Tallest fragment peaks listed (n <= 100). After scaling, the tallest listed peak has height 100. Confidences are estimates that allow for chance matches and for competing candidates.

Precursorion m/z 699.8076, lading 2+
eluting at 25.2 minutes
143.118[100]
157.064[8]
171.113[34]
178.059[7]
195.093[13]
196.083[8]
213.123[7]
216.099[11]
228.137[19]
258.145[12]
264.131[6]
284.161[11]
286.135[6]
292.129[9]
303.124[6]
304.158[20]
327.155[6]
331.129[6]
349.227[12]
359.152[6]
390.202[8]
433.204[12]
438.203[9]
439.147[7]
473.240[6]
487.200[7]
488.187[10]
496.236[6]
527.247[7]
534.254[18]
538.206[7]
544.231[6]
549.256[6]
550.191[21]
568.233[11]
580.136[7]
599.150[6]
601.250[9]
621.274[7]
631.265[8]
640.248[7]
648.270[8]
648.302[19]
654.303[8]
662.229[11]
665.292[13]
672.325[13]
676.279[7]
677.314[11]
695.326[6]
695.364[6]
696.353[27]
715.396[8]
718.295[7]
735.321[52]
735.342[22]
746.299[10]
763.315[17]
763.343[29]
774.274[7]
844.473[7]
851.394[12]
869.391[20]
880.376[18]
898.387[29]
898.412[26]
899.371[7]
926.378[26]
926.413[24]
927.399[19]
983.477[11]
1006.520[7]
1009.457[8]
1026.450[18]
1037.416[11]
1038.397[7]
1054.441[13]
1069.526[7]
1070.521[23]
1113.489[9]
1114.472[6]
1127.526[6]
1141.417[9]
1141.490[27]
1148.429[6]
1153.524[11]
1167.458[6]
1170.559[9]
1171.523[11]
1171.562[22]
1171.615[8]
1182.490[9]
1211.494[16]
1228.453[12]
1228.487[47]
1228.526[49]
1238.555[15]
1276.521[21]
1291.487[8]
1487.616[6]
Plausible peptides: {"GISSQYS[Formyl]NTEER": "weak", "GISS[Formyl]QYSNTEER": "very weak"}
Fragment annotation for the leading candidate:
m/z 304.16: y2 +ER
m/z 433.20: y3 +E
m/z 534.25: y4 +T
m/z 648.30: y5 +N
m/z 763.32: y6 +S[Formyl]
m/z 926.38: y7 +Y
m/z 1054.44: y8 +Q
m/z 1141.49: y9 +S
m/z 1228.53: y10 +S
m/z 171.11: b2 +GI
m/z 258.15: b3 +S
m/z 473.24: b5 +SQ
m/z 631.27: y5-NH3
m/z 746.30: y6-NH3
m/z 1037.42: y8-NH3
m/z 1211.49: y10-NH3
m/z 143.12: a2

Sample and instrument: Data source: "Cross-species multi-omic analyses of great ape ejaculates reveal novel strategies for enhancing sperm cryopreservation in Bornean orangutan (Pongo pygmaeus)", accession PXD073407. The study's record names Pan troglodytes and Pongo pygmaeus. Sample conditions: material: seminal plasma. Proteolysis was carried out with trypsin. Which instrument? Orbitrap Fusion.